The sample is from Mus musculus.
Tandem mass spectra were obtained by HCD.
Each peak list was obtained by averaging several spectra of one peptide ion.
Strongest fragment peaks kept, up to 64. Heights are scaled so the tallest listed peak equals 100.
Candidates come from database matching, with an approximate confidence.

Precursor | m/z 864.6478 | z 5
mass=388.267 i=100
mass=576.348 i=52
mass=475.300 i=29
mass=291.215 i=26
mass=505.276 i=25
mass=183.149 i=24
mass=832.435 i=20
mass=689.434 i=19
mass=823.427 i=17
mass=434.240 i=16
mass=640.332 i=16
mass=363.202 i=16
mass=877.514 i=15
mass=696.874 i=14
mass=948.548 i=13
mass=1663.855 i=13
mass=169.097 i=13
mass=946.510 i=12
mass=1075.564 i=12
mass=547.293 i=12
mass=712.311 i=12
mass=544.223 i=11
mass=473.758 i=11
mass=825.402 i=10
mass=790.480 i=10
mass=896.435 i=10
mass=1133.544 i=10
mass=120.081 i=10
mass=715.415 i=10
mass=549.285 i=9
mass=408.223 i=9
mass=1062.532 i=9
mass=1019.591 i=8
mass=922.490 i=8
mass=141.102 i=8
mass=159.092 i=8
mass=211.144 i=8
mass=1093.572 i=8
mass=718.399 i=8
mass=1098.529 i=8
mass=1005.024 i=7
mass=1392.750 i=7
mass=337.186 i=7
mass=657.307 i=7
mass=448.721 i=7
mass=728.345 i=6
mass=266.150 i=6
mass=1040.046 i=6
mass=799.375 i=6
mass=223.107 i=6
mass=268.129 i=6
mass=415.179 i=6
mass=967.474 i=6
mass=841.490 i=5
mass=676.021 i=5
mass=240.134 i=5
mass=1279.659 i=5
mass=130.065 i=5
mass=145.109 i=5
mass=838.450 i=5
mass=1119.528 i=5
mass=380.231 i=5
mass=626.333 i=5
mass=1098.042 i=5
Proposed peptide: [iTRAQ4plex]-K[iTRAQ4plex]GEDLDFWLSTT[Phospho]PPPAAAPIPAPSTEELAASTITSPK[iTRAQ4plex], 0.60; alternatively [iTRAQ4plex]-K[iTRAQ4plex]GEDLDFWLS[Phospho]TTPPPAAAPIPAPSTEELAASTITSPK[iTRAQ4plex], 0.25; alternatively [iTRAQ4plex]-K[iTRAQ4plex]GEDLDFWLST[Phospho]TPPPAAAPIPAPSTEELAASTITSPK[iTRAQ4plex], 0.15
Too few site-determining ions to place the modification firmly.
Source protein: AP-3 complex subunit delta-1 (Ap3d1, O54774); Location: 859-895
Peak assignments under the best match:
- y(1), 291.22
- y(2), 388.27
- y(3), 475.30
- y(4), 576.35
- y(5), 689.43
- y(6), 790.48
- y(7), 877.51
- y(8), 948.55
- y(9), 1019.59
- y(15)++, 838.45
- y(17)++, 922.49
- b(4), 718.40
- b(6), 946.51
- b(6)++, 473.76
- b(7), 1093.57
- b(7)++, 547.29
- b(8), 1279.66
- b(8)++, 640.33
- b(9), 1392.75
- b(9)++, 696.87
- b(17)++, 1098.04
- b(7)-H2O, 1075.56
- b(12)-H3PO4, 1663.86
- b(12)-H3PO4++, 832.44
- int. PA-CO, 141.10
- int. PA, 169.10
- int. PI-CO, 183.15
- int. PI, 211.14
- int. PAA, 240.13
- int. PPA, 266.15
- int. PPAA, 337.19
- int. PPPA, 363.20
- int. PPAAA, 408.22
- int. GEDL, 415.18
- int. PPPAA, 434.24
- int. PPPAAA, 505.28
- int. PSTEE, 544.22
- int. PSTEEL, 657.31
- imm. F, 120.08
- imm. W, 159.09
- whole tag, 145.11
- b(17)++ isotope, 1098.53